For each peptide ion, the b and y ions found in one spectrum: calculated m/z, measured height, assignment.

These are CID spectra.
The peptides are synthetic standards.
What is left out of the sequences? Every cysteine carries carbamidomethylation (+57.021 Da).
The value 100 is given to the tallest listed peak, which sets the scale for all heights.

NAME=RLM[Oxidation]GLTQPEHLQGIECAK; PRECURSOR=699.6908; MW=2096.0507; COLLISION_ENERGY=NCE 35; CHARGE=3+
590.301 | 100 = b(10)++
816.440 | 76 = b(7)
677.329 | 68 = y(6)
646.843 | 65 = b(11)++
641.316 | 62 = y(11)++
918.471 | 62 = y(8)
528.269 | 53 = y(9)++
1042.535 | 50 = b(9)
805.387 | 41 = y(7)
860.446 | 41 = b(15)++
975.980 | 32 = b(17)++
688.381 | 29 = b(6)
739.383 | 29 = b(13)++
795.925 | 26 = b(14)++
940.461 | 24 = b(16)++
1055.530 | 24 = y(9)
620.307 | 21 = y(5)
378.181 | 15 = y(3)
507.223 | 15 = y(4)
587.333 | 15 = b(5)
710.872 | 15 = b(12)++
1281.626 | 12 = y(11)
840.922 | 9 = y(15)++
459.739 | 6 = y(8)++
474.249 | 6 = b(4)
521.771 | 3 = b(9)++
755.870 | 3 = y(13)++
1184.573 | 3 = y(10)
//

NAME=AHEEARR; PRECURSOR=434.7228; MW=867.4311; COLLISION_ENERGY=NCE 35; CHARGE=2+
209.103 | 100 = b(2)
175.119 | 92 = y(1)
694.327 | 78 = b(6)
399.204 | 58 = y(6)++
338.146 | 56 = b(3)
402.257 | 56 = y(3)
660.342 | 46 = y(5)
531.300 | 42 = y(4)
467.188 | 36 = b(4)
331.220 | 28 = y(2)
266.154 | 10 = y(4)++
538.226 | 10 = b(5)
234.098 | 8 = b(4)++
347.667 | 8 = b(6)++
269.616 | 2 = b(5)++
//

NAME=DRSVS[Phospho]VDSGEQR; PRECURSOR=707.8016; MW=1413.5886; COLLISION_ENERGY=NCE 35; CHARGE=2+
650.288 | 100 = y(11)++
576.274 | 75 = y(5)
839.329 | 24 = b(7)
303.178 | 22 = y(2)
691.301 | 19 = y(6)
790.369 | 17 = y(7)
1112.426 | 8 = b(10)
458.236 | 7 = b(4)
957.367 | 6 = y(8)
489.242 | 5 = y(4)
1143.468 | 5 = y(10)
272.135 | 4 = b(2)
528.721 | 4 = y(9)++
359.167 | 3 = b(3)
724.303 | 3 = b(6)
625.234 | 2 = b(5)
1240.484 | 2 = b(11)
572.238 | 1 = y(10)++
620.746 | 1 = b(11)++
926.362 | 1 = b(8)
1056.436 | 1 = y(9)
//

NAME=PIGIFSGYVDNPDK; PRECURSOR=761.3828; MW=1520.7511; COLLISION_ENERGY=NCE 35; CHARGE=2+
994.448 | 100 = y(9)
1311.622 | 84 = y(12)
907.416 | 54 = y(8)
656.314 | 53 = y(12)++
1049.530 | 48 = b(10)
687.331 | 41 = y(6)
1141.516 | 34 = y(10)
473.235 | 32 = y(4)
615.350 | 29 = b(6)
672.372 | 24 = b(7)
712.856 | 23 = y(13)++
1163.573 | 23 = b(11)
588.262 | 22 = y(5)
850.394 | 20 = y(7)
934.503 | 20 = b(9)
528.318 | 19 = b(5)
571.262 | 18 = y(10)++
835.435 | 18 = b(8)
627.804 | 17 = y(11)++
1375.653 | 16 = b(13)
359.193 | 15 = y(3)
381.250 | 13 = b(4)
497.727 | 7 = y(9)++
262.140 | 5 = y(2)
268.166 | 5 = b(3)
1260.626 | 5 = b(12)
1424.706 | 4 = y(13)
454.211 | 3 = y(8)++
1254.600 | 1 = y(11)
//

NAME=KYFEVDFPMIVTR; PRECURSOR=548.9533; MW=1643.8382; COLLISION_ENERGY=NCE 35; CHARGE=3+
358.710 | 100 = y(6)++
929.440 | 55 = b(7)
716.412 | 47 = y(6)
488.319 | 46 = y(4)
375.235 | 39 = y(3)
782.372 | 34 = b(6)
619.360 | 32 = y(5)
635.812 | 30 = b(10)++
513.750 | 22 = b(8)++
432.244 | 17 = y(7)++
489.758 | 14 = y(8)++
579.270 | 14 = b(9)++
465.224 | 10 = b(7)++
685.347 | 10 = b(11)++
758.879 | 9 = y(12)++
276.167 | 8 = y(2)
667.345 | 8 = b(5)
735.870 | 7 = b(12)++
244.663 | 6 = y(4)++
568.277 | 6 = b(4)
1157.534 | 6 = b(9)
539.292 | 4 = y(9)++
175.119 | 3 = y(1)
391.690 | 2 = b(6)++
439.234 | 2 = b(3)
677.347 | 2 = y(11)++
863.481 | 2 = y(7)
978.508 | 2 = y(8)
//

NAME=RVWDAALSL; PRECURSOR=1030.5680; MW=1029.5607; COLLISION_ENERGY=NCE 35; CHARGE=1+
557.283 | 100 = b(4)
899.473 | 9 = b(8)
812.441 | 8 = b(7)
442.256 | 5 = b(3)
628.320 | 5 = b(5)
699.357 | 4 = b(6)
//

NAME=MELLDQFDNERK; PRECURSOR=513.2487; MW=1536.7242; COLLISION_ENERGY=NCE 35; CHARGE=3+
639.328 | 100 = y(10)++
703.849 | 23 = y(11)++
582.786 | 19 = y(9)++
261.090 | 12 = b(2)
526.244 | 8 = y(8)++
374.174 | 4 = b(3)
468.730 | 4 = y(7)++
303.214 | 1 = y(2)
487.258 | 1 = b(4)
//

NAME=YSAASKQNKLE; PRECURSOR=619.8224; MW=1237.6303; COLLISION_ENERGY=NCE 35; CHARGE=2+
546.296 | 100 = b(10)++
494.775 | 74 = y(9)++
538.291 | 66 = y(10)++
846.468 | 63 = y(7)
917.505 | 29 = y(8)
759.436 | 26 = y(6)
631.341 | 19 = y(5)
850.405 | 19 = b(8)
459.256 | 18 = y(8)++
988.542 | 18 = y(9)
978.500 | 16 = b(9)
251.103 | 11 = b(2)
393.177 | 11 = b(4)
322.140 | 10 = b(3)
261.145 | 7 = y(2)
389.239 | 7 = y(3)
423.738 | 7 = y(7)++
1075.574 | 7 = y(10)
480.209 | 6 = b(5)
489.754 | 6 = b(9)++
736.362 | 6 = b(7)
304.656 | 4 = b(6)++
503.282 | 4 = y(4)
608.304 | 4 = b(6)
1091.584 | 2 = b(10)
380.222 | 1 = y(6)++
//

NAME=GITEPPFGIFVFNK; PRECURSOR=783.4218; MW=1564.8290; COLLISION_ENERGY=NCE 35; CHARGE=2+
583.324 | 100 = y(10)++
1165.641 | 83 = y(10)
754.911 | 16 = y(13)++
698.369 | 15 = y(12)++
654.361 | 10 = y(5)
401.203 | 7 = b(4)
912.483 | 7 = b(9)
1068.588 | 7 = y(9)
1158.619 | 7 = b(11)
408.224 | 6 = y(3)
647.845 | 5 = y(11)++
824.466 | 5 = y(7)
742.377 | 4 = b(7)
507.293 | 3 = y(4)
1059.551 | 3 = b(10)
1294.683 | 3 = y(11)
272.160 | 2 = b(3)
498.256 | 2 = b(5)
534.797 | 2 = y(9)++
767.445 | 2 = y(6)
1305.688 | 2 = b(12)
261.156 | 1 = y(2)
1395.731 | 1 = y(12)
1419.731 | 1 = b(13)
//